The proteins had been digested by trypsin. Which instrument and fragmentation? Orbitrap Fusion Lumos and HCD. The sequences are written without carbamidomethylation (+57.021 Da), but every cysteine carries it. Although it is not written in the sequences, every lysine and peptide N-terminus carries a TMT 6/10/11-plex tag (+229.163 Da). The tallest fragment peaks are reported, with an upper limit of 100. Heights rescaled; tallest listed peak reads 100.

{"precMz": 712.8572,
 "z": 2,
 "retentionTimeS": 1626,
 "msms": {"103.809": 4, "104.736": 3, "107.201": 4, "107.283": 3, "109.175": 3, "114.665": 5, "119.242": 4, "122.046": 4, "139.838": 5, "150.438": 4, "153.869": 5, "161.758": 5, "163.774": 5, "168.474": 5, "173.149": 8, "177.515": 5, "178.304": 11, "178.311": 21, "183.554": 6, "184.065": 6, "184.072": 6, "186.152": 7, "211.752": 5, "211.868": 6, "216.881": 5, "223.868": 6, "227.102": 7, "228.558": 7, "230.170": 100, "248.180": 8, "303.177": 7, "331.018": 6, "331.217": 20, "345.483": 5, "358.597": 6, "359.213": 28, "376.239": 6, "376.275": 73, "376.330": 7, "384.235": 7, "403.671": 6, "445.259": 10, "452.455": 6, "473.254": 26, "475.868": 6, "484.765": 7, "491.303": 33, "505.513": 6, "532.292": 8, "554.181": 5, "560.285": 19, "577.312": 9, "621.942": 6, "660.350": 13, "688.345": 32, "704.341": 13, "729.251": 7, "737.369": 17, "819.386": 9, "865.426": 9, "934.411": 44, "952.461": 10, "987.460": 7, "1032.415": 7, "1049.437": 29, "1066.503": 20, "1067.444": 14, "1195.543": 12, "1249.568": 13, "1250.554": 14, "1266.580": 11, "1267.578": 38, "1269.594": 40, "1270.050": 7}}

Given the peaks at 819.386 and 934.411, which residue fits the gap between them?
The separation is 115.025, consistent with aspartate (D) at residue mass 115.027.

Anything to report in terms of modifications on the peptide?
No, nothing to report.

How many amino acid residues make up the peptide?
8 residues long.

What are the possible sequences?
ENSQMDDK
Chance of being right: 0.99

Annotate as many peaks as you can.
[(376.275, "y1"), (491.303, "y2"), (737.369, "y4"), (865.426, "y5"), (952.461, "y6"), (1066.503, "y7"), (359.213, "b1"), (473.254, "b2"), (560.285, "b3"), (688.345, "b4"), (819.386, "b5"), (934.411, "b6"), (1049.437, "b7"), (1032.415, "b7-NH3"), (331.217, "a1"), (445.259, "a2"), (532.292, "a3"), (660.350, "a4"), (704.341, "precursor-NH3²⁺"), (230.170, "tag ion")]

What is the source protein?
Vacuolar protein sorting-associated protein 35 (Vps35, Q9EQH3), residues 545 to 552.

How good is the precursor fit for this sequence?
Calc. m/z 712.8582, error -1.4 ppm.